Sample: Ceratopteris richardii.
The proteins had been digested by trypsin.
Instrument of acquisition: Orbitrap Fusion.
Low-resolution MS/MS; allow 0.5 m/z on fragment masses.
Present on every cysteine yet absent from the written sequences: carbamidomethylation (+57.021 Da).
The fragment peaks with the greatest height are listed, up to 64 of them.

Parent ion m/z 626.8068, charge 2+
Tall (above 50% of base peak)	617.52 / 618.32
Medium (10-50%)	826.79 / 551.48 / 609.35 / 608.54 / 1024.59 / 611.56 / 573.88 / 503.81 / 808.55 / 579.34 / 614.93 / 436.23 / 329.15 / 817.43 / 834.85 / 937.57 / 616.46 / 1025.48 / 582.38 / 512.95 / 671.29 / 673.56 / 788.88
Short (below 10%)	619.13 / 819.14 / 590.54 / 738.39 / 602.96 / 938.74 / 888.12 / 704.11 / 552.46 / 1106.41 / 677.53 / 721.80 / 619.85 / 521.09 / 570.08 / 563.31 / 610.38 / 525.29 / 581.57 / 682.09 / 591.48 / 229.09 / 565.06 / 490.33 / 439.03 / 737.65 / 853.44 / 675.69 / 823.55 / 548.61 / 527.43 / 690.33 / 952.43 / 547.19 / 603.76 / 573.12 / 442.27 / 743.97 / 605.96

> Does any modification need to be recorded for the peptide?
Modifications to report: none.

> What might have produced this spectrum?
DLSEATAEAAFK (prob. 99%)

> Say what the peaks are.
229.09 b2+; 436.23 y4+; 512.95 y10++; 808.55 y8+; 817.43 b8+; 937.57 y9+; 938.74 y9+ isotope; 1024.59 y10+; 1025.48 y10+ isotope

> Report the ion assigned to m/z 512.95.
Peak at m/z 512.95, assigned y10++: the last 10 residues (SEATAEAAFK), charge 2+.

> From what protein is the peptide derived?
NADP-dependent oxidoreductase domain-containing protein (KP509_06G066700, A0A8T2UJ66), residues 44 to 55.